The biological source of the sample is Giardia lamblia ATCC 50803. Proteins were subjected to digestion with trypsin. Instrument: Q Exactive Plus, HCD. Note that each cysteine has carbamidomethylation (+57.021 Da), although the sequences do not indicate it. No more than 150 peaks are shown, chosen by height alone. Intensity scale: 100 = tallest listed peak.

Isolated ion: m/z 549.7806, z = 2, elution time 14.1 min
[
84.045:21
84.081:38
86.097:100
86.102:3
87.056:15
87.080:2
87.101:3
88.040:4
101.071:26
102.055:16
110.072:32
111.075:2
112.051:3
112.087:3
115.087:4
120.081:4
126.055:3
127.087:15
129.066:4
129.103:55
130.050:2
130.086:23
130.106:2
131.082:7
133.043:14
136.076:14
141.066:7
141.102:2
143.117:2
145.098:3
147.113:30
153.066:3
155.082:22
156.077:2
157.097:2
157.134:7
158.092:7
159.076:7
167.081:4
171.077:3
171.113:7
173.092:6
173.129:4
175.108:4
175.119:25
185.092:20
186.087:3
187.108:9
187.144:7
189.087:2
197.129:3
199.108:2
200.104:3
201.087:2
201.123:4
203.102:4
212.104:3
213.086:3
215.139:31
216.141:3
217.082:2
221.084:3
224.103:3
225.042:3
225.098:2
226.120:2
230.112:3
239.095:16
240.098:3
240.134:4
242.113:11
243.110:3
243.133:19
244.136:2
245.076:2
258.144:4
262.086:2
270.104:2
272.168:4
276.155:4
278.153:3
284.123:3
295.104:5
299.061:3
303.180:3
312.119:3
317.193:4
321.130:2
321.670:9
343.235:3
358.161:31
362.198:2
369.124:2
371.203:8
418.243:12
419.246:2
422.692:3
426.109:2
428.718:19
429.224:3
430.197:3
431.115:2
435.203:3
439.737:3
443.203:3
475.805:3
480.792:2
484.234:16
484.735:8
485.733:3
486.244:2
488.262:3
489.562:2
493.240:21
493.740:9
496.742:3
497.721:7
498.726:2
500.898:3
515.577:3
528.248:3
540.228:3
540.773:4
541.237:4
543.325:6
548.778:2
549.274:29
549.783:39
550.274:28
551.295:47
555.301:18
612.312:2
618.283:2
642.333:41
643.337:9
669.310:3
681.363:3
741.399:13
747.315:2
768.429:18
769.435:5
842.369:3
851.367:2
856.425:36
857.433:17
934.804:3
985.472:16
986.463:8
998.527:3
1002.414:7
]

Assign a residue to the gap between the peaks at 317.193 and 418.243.
Observed difference: 101.050. Matching residue: threonine (T). Residue mass: 101.048.

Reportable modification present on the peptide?
No, nothing to report.

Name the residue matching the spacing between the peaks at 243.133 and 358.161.
The match is aspartate (D): gap 115.028, residue mass 115.027.

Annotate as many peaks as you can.
mz,ion
84.045,Imm-E-H2O
86.097,Imm-L/I
88.040,Imm-D
102.055,Imm-E
110.072,Imm-H
111.075,Imm-H M+1
112.087,Imm-R-NH3
145.098,int TA-CO
155.082,int TA-H2O
158.092,y1-NH3
173.092,int TA
175.119,y1
187.108,int VS
215.139,a2
216.141,a2 M+1
217.082,int ED-CO
225.098,int SH
243.133,b2
244.136,b2 M+1
245.076,int ED
278.153,y5^2
317.193,y3
321.670,y6^2
358.161,b3
362.198,y7-H2O^2
371.203,y7^2
418.243,y4
419.246,y4 M+1
428.718,y8^2
429.224,y8^2 M+1
484.234,y9-H2O^2
484.735,y9-H2O^2 M+1
493.240,y9^2
493.740,y9^2 M+1
540.773,parent-H2O^2
549.783,parent^2
555.301,y5
642.333,y6
643.337,y6 M+1
741.399,y7
856.425,y8
857.433,y8 M+1
985.472,y9

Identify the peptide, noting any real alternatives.
IEDVSHTAAR
Est. probability: 0.99
Could also be: none

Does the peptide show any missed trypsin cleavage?
The peptide contains none.

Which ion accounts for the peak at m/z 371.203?
The identity of the m/z 371.203 peak is y7^2: the last 7 residues (VSHTAAR), charge 2+.

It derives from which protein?
Ribosomal protein L6 (GL50803_0017056, A8BNT5, Giardia intestinalis), residues 147 to 156.

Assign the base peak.
Ion: Imm-L/I. m/z: 86.097. Corresponds to the immonium ion of leucine or isoleucine.